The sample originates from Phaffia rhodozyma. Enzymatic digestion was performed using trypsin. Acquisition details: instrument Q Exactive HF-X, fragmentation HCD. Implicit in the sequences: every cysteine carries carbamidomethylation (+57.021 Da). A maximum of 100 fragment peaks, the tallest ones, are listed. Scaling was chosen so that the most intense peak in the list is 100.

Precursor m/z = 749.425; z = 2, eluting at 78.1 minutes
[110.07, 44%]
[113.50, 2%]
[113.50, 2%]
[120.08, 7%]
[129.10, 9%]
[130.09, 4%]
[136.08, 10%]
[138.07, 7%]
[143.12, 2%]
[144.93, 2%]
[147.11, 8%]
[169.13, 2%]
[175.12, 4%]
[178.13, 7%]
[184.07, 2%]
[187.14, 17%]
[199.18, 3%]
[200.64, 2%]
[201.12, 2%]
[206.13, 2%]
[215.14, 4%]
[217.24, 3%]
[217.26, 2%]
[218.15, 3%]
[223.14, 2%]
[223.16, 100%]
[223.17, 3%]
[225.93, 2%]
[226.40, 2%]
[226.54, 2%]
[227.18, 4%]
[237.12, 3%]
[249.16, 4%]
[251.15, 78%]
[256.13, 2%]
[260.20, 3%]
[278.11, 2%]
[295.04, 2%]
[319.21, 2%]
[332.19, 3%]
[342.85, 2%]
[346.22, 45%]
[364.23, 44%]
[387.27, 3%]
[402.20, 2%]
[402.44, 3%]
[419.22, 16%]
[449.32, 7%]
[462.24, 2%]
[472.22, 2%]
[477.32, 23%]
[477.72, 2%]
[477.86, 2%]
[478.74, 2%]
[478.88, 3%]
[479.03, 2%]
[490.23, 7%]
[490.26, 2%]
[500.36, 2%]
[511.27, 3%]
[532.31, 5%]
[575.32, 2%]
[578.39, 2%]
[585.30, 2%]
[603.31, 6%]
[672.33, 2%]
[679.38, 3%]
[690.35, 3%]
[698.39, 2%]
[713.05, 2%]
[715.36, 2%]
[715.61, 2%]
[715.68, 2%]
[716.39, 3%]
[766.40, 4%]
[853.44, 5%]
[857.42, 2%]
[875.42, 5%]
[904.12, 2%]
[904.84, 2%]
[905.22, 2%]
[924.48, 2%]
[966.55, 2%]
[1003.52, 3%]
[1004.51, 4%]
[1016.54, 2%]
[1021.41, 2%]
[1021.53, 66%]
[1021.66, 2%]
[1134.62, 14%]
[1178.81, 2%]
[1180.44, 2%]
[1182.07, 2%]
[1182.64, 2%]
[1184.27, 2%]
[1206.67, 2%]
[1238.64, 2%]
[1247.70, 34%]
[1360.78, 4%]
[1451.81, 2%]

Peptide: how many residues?
It contains 14 residues.

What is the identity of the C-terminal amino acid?
Lysine [K].

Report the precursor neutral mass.
Applying (m/z − 1.00728) × 2 yields 1496.835 Da.

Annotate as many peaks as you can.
{"147.11": "y1+ +K", "218.15": "y2+ +A", "332.19": "y3+ +N", "419.22": "y4+ +S", "532.31": "y5+ +I", "679.38": "y6+ +F", "766.40": "y7+ +S", "853.44": "y8+ +S", "924.48": "y9+ +A", "1021.53": "y10+ +P", "511.27": "y10++", "1134.62": "y11+ +L", "1247.70": "y12+ +L", "1360.78": "y13+ +I", "251.15": "b2+ +HI", "364.23": "b3+ +L", "477.32": "b4+ +L", "966.55": "b9+", "129.10": "y1-H2O+", "130.09": "y1-NH3+", "201.12": "y2-NH3+", "402.20": "y4-NH3+", "1003.52": "y10-H2O+", "1004.51": "y10-NH3+", "346.22": "b3-H2O+", "223.16": "a2+", "449.32": "a4+", "199.18": "internal IL-CO", "227.18": "internal IL", "256.13": "internal PAS", "462.24": "internal FISN", "490.23": "internal PASSF", "603.31": "internal PASSFI", "110.07": "imm. H", "120.08": "imm. F"}

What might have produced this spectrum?
  HILLPASSFISNAK	0.99

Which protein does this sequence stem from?
Protein kinase inhibitor (A0A0F7SX06), residues 286 to 299.